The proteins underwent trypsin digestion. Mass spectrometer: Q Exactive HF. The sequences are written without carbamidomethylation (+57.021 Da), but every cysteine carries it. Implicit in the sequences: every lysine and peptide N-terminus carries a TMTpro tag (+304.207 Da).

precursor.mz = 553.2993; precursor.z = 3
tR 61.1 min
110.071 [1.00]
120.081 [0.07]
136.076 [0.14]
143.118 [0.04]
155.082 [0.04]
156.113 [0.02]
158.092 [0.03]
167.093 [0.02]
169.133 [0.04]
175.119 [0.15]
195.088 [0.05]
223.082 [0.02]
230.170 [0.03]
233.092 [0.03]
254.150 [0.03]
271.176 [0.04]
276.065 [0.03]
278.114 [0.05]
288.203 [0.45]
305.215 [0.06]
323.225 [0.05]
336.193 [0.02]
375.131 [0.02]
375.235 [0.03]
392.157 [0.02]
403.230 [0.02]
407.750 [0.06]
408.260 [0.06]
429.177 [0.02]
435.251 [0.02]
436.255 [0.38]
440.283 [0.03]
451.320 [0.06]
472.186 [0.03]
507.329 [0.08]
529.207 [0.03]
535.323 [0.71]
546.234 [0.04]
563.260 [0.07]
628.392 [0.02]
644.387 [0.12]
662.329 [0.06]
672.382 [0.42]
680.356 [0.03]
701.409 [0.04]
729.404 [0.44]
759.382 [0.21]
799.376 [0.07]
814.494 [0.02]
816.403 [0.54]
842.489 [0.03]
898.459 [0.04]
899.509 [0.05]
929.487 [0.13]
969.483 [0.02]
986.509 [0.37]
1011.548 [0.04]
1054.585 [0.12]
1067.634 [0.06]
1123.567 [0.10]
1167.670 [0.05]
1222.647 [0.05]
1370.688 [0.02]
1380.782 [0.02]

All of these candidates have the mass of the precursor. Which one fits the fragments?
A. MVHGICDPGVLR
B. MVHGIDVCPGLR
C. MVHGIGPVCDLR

Answer: C
b and y ions matched in the spectrum: 14 for A, 13 for B and 18 for C.

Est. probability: 0.99
Ion assignments:
175.119	y1 +R
288.203	y2 +L
403.230	y3 +D
563.260	y4 +C
662.329	y5 +V
759.382	y6 +P
816.403	y7 +G
929.487	y8 +I
986.509	y9 +G
1123.567	y10 +H
1222.647	y11 +V
436.255	b1 +M
535.323	b2 +V
672.382	b3 +H
729.404	b4 +G
842.489	b5 +I
899.509	b6 +G
1370.688	b10
158.092	y1-NH3
271.176	y2-NH3
546.234	y4-NH3
799.376	y7-NH3
969.483	y9-NH3
408.260	a1
507.329	a2
644.387	a3
701.409	a4
814.494	a5
155.082	internal GP
167.093	internal HG-CO
195.088	internal HG
254.150	internal GPV
276.065	internal CD
375.131	internal VCD
472.186	internal PVCD
110.071	H immonium
305.215	intact tag